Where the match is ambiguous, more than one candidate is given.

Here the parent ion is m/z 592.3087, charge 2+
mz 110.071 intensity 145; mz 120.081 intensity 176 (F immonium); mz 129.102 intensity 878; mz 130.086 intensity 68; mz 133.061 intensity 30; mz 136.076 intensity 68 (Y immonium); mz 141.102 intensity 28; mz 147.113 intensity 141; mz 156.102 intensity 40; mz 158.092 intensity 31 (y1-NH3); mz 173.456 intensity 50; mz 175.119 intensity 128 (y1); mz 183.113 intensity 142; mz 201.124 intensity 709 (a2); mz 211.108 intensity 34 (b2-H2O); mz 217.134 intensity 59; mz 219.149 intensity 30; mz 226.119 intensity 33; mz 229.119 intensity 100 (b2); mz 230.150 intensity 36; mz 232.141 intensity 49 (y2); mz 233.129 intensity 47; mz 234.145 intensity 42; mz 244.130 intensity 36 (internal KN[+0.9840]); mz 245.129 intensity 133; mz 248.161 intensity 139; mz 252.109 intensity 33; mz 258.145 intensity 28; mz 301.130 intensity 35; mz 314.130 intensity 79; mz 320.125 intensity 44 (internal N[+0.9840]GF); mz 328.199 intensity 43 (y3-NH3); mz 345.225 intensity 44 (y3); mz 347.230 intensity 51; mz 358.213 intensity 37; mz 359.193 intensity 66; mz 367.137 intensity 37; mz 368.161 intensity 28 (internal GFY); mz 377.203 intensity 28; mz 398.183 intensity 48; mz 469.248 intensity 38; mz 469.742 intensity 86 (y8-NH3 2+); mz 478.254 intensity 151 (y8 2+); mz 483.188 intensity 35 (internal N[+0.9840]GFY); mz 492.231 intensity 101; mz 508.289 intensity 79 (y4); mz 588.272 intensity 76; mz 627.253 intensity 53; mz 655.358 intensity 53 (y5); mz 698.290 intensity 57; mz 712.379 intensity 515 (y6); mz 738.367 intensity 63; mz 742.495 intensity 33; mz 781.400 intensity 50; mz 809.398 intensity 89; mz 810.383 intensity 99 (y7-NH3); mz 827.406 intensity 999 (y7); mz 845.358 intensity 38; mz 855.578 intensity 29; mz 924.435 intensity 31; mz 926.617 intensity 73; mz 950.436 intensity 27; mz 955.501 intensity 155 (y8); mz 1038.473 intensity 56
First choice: DIKN[+0.9840]GFYLGR
Posterior probability: 99%
Modified residues: deamidation on N4
Formula: C54H82N14O16
Monoisotopic mass: 1182.6033 Da
Error: -0.4 ppm
Cleavages seen: 8 of 9
From protein: Glutamine--fructose-6-phosphate aminotransferase [isomerizing] (glmS, Q8RG65)
Position in protein: 463-472
Measured neutral mass: 1182.603 Da
Order not shown by the fragments: D1-I2

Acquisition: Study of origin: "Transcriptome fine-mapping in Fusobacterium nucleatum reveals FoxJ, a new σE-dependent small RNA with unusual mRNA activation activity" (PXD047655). organism=Fusobacterium nucleatum subsp. nucleatum ATCC 23726. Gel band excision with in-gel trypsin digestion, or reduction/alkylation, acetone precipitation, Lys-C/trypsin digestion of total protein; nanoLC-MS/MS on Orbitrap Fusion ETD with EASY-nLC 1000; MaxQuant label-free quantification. Sample details: strain: ATCC 23726; material: cells; genome: NZ_CP028109.1. The sample was digested using trypsin. Spectra from Orbitrap Fusion, fragmentation method HCD.